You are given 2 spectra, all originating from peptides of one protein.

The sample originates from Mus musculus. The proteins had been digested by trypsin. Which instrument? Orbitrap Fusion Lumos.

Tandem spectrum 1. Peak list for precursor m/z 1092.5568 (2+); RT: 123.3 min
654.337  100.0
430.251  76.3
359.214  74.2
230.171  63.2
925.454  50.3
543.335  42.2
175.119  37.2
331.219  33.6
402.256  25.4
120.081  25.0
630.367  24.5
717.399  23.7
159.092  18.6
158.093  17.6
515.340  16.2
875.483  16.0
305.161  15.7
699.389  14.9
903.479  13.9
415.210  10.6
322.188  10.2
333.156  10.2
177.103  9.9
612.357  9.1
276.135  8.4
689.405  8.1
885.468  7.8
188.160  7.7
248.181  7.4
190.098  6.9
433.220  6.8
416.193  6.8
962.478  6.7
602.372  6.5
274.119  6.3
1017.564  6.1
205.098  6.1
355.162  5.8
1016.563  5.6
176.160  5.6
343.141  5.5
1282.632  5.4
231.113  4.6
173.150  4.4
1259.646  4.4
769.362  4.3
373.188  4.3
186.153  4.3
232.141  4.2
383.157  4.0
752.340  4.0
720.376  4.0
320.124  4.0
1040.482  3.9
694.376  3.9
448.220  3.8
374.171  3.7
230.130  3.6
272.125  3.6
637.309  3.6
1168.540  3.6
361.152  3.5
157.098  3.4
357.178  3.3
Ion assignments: y1+ = 175.119, y2+ = 322.188, y5+ = 654.337, y6+ = 769.362, y8+ = 925.454, y9+ = 1040.482, y10+ = 1168.540, b1+ = 359.214, b2+ = 430.251, b3+ = 543.335, b4+ = 630.367, b5+ = 717.399, b6+ = 903.479, b7+ = 1016.563, b9+ = 1259.646, y1-NH3+ = 158.093, y2-NH3+ = 305.161, y3-NH3+ = 433.220, y5-NH3+ = 637.309, y6-NH3+ = 752.340, b4-H2O+ = 612.357, b5-H2O+ = 699.389, b6-H2O+ = 885.468, a1+ = 331.219, a2+ = 402.256, a3+ = 515.340, a4+ = 602.372, a5+ = 689.405, a6+ = 875.483, internal-GV = 157.098, internal-GF-CO = 177.103, internal-GF = 205.098, internal-DGV = 272.125, internal-SW = 274.119, internal-FQ = 276.135, internal-DGF = 320.124, internal-GFQ = 333.156, internal-SSW-H2O = 343.141, internal-LQD = 357.178, internal-SSW = 361.152, imm. F = 120.081, imm. W = 159.092, cleaved tag = 230.171, b7+ iso1 = 1017.564
Candidate peptides:
#1 (tmt)-EALSSWLQDGVDGFQFR (very high, 99%)

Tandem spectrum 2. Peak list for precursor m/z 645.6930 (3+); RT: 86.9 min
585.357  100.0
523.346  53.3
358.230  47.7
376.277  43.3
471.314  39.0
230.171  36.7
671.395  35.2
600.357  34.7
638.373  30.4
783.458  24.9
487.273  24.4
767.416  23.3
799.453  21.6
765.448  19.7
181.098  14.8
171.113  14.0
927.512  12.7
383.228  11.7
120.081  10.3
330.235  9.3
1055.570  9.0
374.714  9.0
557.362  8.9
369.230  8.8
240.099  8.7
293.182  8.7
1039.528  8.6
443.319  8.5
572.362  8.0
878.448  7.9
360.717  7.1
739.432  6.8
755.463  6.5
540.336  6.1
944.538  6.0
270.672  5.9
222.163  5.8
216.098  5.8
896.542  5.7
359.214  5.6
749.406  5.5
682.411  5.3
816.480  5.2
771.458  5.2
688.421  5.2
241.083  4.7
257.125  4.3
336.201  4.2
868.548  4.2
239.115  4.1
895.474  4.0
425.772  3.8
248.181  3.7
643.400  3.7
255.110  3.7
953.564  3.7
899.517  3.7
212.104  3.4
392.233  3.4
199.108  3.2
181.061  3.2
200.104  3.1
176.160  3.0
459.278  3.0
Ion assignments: y1+ = 376.277, y2+ = 523.346, y3+ = 638.373, y4+ = 767.416, y5+ = 895.474, y7+ = 1039.528, b1+ = 358.230, b2+ = 471.314, b3+ = 585.357, b4+ = 682.411, b5+ = 783.458, b6+ = 896.542, b7+ = 953.564, y4-H2O+ = 749.406, y5-NH3+ = 878.448, b5-H2O+ = 765.448, a1+ = 330.235, a2+ = 443.319, a3+ = 557.362, a5+ = 755.463, a6+ = 868.548, internal-LG = 171.113, internal-PT-H2O = 181.098, internal-PT = 199.108, internal-NP = 212.104, internal-SQ = 216.098, imm. F = 120.081, cleaved tag = 230.171
Candidate peptides:
#1 (tmt)-QINPTLGSQEDFK(tmt) (very high, 99%)

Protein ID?
Amino acid transporter heavy chain SLC3A2 (Slc3a2, P10852).

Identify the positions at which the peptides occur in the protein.
QINPTLGSQEDFK (172-184), EALSSWLQDGVDGFQFR (226-242).

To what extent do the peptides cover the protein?
Of 526 residues, they cover 30 (6%).